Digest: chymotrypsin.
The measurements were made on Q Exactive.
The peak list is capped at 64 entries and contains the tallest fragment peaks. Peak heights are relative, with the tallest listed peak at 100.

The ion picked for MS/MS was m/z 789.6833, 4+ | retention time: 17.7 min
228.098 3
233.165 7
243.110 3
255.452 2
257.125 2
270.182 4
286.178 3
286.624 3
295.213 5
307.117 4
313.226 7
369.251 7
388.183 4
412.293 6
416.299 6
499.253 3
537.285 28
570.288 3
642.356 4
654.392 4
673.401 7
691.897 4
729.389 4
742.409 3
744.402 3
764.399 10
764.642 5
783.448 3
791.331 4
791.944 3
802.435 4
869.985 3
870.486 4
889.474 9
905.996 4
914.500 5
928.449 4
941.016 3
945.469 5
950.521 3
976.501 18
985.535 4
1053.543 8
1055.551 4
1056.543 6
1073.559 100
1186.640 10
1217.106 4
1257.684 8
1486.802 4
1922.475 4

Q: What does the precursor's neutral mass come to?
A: Computed: 3154.704 Da. Method: (m/z − 1.00728) × 4.

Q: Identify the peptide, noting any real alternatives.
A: AKLVNQSKGTQQVTVSSAAALPSSEQERIK
Est. probability: 0.99
Next best: -

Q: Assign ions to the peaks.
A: {"y3": 416.299, "y5": 673.401, "y6": 802.435, "y7": 889.474, "y8": 976.501, "y9": 1073.559, "y9^2": 537.285, "y10": 1186.640, "y11": 1257.684, "y14": 1486.802, "b3": 313.226, "b4": 412.293, "b6": 654.392, "b12^2": 642.356, "b13^2": 691.897, "b14^2": 742.409, "b15^2": 791.944, "b18^2": 914.500, "b20^2": 985.535, "y9-H2O": 1055.551, "y9-NH3": 1056.543, "b3-H2O": 295.213, "b15-NH3^2": 783.448, "b17-H2O^2": 869.985, "b18-NH3^2": 905.996, "b19-H2O^2": 941.016, "int(NQ)": 243.110, "int(QQ)": 257.125, "b17-H2O^2+i": 870.486}

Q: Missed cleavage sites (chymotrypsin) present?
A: 1, namely after L3.

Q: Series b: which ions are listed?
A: b3, b4, b6, b12, b13, b14, b15, b18 and b20.

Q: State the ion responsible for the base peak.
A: The identity of the m/z 1073.559 peak is y9: the last 9 residues (PSSEQERIK), charge 1+.

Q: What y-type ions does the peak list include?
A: y3, y5, y6, y7, y8, y9, y10, y11 and y14.